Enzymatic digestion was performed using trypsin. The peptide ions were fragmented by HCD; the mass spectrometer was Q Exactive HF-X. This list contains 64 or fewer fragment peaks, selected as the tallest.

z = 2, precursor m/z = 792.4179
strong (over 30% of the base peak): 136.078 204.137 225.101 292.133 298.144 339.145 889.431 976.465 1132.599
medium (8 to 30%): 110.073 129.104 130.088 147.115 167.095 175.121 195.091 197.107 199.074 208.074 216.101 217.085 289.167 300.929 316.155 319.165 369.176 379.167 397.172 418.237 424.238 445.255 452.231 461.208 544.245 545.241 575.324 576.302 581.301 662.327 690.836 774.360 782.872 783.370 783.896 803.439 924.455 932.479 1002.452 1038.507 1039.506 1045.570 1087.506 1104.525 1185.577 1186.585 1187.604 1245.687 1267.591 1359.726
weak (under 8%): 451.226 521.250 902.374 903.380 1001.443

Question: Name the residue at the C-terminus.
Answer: K, that is, lysine.

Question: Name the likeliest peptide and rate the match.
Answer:
  SHNISLEEVNNTVK, probability 0.99

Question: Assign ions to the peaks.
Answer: 147.115: y1+ | 575.324: y5+ | 803.439: y7+ | 932.479: y8+ | 1045.570: y9+ | 1132.599: y10+ | 1245.687: y11+ | 1359.726: y12+ | 225.101: b2+ | 339.145: b3+ | 452.231: b4+ | 129.104: y1-H2O+ | 130.088: y1-NH3+ | 521.250: b5-H2O+ | 197.107: a2+ | 424.238: a4+ | 783.896: p-NH3++ | 110.073: immonium H
Likely co-fragmented peptide: ESVYQSPTDMGVNR, 2+, precursor 791.87. Ions: 175.121: y1+ | 217.085: b2+ | 289.167: y2+ | 316.155: b3+ | 445.255: y4+ | 576.302: y5+ | 889.431: y8+ | 976.465: y9+ | 1104.525: y10+ | 1267.591: y11+